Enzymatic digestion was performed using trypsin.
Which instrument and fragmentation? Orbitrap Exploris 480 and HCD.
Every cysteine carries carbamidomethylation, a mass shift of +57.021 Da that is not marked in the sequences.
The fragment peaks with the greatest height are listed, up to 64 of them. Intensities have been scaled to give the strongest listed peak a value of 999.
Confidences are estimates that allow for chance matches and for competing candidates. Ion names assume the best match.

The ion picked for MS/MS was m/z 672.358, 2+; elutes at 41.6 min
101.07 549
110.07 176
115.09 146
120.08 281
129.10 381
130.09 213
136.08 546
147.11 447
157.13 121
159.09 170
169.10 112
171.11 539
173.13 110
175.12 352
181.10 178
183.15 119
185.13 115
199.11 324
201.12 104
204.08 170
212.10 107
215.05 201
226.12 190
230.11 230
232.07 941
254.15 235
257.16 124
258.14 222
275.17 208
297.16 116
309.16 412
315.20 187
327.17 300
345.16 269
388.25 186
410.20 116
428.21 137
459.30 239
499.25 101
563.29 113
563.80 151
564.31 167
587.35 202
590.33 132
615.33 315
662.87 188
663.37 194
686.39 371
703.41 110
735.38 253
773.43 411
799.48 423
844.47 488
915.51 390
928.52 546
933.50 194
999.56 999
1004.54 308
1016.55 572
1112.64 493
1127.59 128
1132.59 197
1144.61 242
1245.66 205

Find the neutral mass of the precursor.
Take the m/z, subtract 1.00728, multiply what remains by 2, and you get 1342.701 Da.

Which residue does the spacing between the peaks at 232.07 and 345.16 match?
The gap comes to 113.09. The residue that fits is leucine or isoleucine (L/I), residue mass 113.08.

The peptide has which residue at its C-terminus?
Arginine, symbol R.

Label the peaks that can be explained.
y1 +R (175.12) | y6 (686.39) | y7 +L (799.48) | y8 +E (928.52) | y9 +A (999.56) | y10 +I (1112.64) | b2 +AC (232.07) | b3 +I (345.16) | y2-NH3 (257.16) | a2 (204.08) | int AELN (428.21)

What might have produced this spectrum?
ACIAELNLNAVR
How sure: secure, 99%